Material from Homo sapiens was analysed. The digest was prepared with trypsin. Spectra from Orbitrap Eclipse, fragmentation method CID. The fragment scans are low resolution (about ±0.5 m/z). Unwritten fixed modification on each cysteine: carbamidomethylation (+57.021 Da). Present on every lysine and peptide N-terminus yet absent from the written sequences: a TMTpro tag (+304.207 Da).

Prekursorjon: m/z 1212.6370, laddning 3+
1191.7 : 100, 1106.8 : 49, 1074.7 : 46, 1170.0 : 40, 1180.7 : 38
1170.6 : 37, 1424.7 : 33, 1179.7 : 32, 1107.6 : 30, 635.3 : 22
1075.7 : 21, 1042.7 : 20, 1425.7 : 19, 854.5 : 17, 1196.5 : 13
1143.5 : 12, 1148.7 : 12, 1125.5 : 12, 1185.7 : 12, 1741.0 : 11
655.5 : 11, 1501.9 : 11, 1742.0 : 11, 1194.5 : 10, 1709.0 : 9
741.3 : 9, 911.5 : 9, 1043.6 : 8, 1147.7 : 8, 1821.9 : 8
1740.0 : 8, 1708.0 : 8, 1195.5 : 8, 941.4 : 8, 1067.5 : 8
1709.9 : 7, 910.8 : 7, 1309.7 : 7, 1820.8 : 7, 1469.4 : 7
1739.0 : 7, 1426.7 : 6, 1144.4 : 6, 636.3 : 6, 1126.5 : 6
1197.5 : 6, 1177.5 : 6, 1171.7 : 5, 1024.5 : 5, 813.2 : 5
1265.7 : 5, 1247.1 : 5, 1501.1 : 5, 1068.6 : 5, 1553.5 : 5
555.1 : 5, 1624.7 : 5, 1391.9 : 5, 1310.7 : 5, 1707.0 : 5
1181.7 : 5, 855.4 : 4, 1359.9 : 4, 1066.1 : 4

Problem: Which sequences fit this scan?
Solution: SYWLSTTAPLPM(+15.99)M(+15.99)PVAEDEIKPYISR - 99%

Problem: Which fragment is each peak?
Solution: 555.1 b2 | 635.3 y5 | 636.3 y5 iso1 | 655.5 y8++ | 741.3 b3 | 813.2 y11++ | 854.5 b4 | 855.4 b4 iso1 | 941.4 b5 | 1024.5 b6-H2O | 1067.5 y6 | 1068.6 y6 iso1 | 1106.8 y16++ or b17++ | 1125.5 b7-H2O | 1126.5 b7-H2O iso1 | 1143.5 b7 | 1144.4 b7 iso1 | 1180.7 y7 | 1181.7 y7 iso1 | 1196.5 b8-H2O | 1197.5 b8-H2O iso1 | 1247.1 y19++ | 1309.7 y8 | 1310.7 y8 iso1 | 1391.9 y22++ | 1424.7 y9 or b10 | 1624.7 y11 | 1820.8 y13 | 1821.9 y13 iso1

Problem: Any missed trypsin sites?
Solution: Missed sites: 0.

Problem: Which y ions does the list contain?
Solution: y5, y6, y7, y8, y11, y13, y19 and y22.

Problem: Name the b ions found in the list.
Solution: b2, b3, b4, b5 and b7.